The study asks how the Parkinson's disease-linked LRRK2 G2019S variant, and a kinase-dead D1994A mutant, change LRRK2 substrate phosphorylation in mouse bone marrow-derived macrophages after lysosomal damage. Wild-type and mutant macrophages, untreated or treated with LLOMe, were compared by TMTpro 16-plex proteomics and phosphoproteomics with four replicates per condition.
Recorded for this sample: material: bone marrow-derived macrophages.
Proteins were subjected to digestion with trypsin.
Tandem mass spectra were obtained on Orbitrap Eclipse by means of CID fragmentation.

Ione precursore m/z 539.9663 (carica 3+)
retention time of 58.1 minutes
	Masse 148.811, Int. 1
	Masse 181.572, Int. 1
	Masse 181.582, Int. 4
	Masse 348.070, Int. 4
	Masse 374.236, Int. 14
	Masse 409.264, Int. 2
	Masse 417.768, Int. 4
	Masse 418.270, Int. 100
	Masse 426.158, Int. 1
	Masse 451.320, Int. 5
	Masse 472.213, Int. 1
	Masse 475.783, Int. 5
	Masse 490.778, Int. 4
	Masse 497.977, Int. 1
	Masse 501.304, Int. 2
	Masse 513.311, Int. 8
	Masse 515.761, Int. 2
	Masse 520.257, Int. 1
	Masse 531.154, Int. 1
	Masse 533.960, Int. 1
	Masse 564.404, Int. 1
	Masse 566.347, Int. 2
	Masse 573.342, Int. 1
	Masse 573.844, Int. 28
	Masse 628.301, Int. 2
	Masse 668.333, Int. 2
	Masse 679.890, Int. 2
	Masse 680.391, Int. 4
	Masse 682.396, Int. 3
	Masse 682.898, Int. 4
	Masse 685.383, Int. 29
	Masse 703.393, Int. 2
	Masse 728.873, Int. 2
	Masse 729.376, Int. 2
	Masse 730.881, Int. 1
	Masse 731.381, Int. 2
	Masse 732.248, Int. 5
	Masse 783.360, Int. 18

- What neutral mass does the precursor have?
  1616.877 Da; that is (m/z − 1.00728) times 3.

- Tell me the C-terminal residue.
  Residue: lysine (K).

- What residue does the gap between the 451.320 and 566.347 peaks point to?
  The observed gap, 115.027, agrees with the residue mass of aspartate (D), 115.027.

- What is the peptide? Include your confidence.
  (tmtpro)-S(ph)PVDLRDK(tmtpro)
Confidence in the match: very high, 99%

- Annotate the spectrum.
  409.264 [y4-H2O^2] | 418.270 [y4^2] | 451.320 [y1] | 472.213 [b1] | 475.783 [y5^2] | 533.960 [precursor-H2O^3] | 566.347 [y2] | 573.844 [y7^2] | 668.333 [b3] | 685.383 [b4-H3PO4] | 783.360 [b4]

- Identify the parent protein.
  Serine/threonine-protein kinase PRP4 homolog (Prp4k, Q61136), residues 294 to 301; number of other genes with the same peptide: 1.

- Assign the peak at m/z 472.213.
  What appears at m/z 472.213 is b1, namely the first residue (S), charge 1+.

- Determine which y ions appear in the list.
  y1, y2, y4, y5 and y7.

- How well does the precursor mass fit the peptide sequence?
  Calculated m/z: 539.9667; error: -0.8 ppm.